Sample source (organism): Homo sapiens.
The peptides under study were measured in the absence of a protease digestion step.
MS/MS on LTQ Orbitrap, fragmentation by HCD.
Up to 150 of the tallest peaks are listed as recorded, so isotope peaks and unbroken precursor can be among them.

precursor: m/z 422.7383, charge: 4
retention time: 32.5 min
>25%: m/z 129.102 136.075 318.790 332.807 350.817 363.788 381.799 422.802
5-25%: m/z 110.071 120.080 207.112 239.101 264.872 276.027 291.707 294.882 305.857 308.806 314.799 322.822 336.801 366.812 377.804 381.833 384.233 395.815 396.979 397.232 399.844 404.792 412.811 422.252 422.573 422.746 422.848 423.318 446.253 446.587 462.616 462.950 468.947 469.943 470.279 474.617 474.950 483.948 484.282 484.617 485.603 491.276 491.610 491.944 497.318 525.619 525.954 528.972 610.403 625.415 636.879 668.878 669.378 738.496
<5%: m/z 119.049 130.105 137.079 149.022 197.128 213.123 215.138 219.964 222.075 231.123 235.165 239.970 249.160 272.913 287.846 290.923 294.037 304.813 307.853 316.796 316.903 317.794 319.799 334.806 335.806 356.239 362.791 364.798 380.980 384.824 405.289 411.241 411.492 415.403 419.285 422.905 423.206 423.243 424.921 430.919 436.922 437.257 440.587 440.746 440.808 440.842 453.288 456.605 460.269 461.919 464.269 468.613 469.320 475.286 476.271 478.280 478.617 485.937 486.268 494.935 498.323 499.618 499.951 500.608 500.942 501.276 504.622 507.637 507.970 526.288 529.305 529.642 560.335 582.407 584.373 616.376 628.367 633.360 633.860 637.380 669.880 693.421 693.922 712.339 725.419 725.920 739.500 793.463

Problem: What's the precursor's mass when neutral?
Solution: It is 1686.924 Da, since (m/z − 1.00728) × 4 gives that value.

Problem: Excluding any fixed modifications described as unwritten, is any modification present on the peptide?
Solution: Yes, the peptide bears oxidation on M8.

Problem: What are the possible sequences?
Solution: INRIIKVM[Oxidation]KHEAYG
ID confidence: firm
Also possible: none

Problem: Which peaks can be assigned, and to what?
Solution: {"239.10": "y2 +YG", "525.62": "y13(3+)", "384.23": "b3 +INR", "497.32": "b4 +I", "249.16": "b4(2+)", "610.40": "b5 +I", "738.50": "b6 +K", "419.29": "b7(2+) +V", "460.27": "b11(3+)", "725.42": "b12(2+) +A", "483.95": "b12(3+)", "616.38": "b10-H2O(2+)", "356.24": "a3", "469.32": "a4", "582.41": "a5", "110.07": "immonium H", "136.08": "immonium Y", "137.08": "immonium Y 13C", "484.28": "b12(3+) 13C", "484.62": "b12(3+) 13C2", "498.32": "b4 13C", "525.95": "y13(3+) 13C", "526.29": "y13(3+) 13C2", "725.92": "b12(2+) 13C", "739.50": "b6 13C"}

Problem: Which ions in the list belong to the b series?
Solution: b3, b4, b5, b6, b7, b11 and b12.